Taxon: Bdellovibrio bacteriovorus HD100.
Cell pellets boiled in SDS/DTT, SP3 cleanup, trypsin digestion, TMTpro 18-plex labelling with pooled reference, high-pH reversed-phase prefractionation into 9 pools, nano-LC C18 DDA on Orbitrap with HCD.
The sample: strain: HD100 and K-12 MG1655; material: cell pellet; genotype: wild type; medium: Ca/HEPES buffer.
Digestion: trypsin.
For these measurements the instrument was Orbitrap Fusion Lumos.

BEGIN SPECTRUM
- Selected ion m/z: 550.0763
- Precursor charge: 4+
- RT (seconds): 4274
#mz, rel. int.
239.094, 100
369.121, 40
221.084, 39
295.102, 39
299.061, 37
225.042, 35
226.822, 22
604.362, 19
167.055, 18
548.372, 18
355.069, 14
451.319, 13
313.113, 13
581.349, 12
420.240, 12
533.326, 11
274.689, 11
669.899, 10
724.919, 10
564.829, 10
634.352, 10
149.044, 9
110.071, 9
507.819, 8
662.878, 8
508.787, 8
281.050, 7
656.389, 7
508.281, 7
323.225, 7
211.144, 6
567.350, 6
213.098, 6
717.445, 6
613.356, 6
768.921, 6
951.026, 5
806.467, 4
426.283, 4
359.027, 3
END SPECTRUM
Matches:
#1 (+304.21)-K(+304.21)NYFYPDLPK(+304.21), strong
Precursor error: -0.2 ppm
Bonds covered: 7 of 9
Observed mass: 2196.276 Da
Fragment ions: 548.372 = y2 | 451.319 = y1 | 581.349 = b4²⁺ | 274.689 = y2²⁺ | 507.819 = b3²⁺ | 662.878 = b5²⁺ | 768.921 = b7²⁺ | 426.283 = b2²⁺